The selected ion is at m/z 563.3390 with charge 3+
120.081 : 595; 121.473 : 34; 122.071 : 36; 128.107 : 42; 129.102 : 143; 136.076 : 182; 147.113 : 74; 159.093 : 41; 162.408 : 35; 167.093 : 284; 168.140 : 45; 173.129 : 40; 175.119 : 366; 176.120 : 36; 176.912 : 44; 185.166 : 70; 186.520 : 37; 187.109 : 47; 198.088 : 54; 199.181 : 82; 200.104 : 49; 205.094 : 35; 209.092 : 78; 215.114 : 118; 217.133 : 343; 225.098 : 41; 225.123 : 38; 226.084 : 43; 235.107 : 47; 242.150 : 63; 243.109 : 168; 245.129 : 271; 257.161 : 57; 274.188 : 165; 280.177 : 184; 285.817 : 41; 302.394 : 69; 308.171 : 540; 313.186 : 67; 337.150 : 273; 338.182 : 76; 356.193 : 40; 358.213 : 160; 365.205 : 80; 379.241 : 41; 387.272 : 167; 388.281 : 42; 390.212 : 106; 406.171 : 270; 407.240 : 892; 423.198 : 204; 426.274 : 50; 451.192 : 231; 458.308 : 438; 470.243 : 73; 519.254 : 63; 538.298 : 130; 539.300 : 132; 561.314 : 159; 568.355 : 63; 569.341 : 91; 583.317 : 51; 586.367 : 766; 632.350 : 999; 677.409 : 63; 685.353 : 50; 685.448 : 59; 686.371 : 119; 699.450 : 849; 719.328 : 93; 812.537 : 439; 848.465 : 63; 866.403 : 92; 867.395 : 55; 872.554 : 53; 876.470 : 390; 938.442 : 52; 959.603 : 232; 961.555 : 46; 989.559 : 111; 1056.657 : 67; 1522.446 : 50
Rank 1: H[Carbamidomethyl]LVPGAPFLLQALVR
Confidence: 0.40
Other possibilities: [Carbamidomethyl]-HLVPGAPFLLQALVR (confidence 0.30)
Observed mass: 1686.995 Da
Peak identities, assuming the first:
mz,ion
120.081,imm. F
167.093,a1+
175.119,y1+
176.120,y1+ isotope
200.104,internal QA
217.133,internal PF-CO
242.150,internal LQ
245.129,internal PF
257.161,y2-NH3+
274.188,y2+
280.177,a2+
308.171,b2+
313.186,internal LQA
358.213,internal PFL
365.205,b7++
379.241,a3+
387.272,y3+
407.240,b3+
426.274,internal LLQA
458.308,y4+
470.243,internal PGAPF
561.314,b5+
569.341,y5-NH3+
586.367,y5+
632.350,b6+
699.450,y6+
812.537,y7+
876.470,b8+
959.603,y8+
961.555,a9+
989.559,b9+
1056.657,y9+

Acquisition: This one is from Homo sapiens. Wound fluid proteins separated by gel; gel regions excised, reduced, alkylated, in-gel trypsin digested; retention time peptide standards spiked; nano-LC with trap column, 90 min gradient; Q Exactive HF data-dependent acquisition, label-free. Experimental condition: material: wound fluid; clinical group: fingertip amputation wound; treatment: silicone finger cap. Proteolysis was carried out with trypsin. What were the spectra measured on? Q Exactive HF.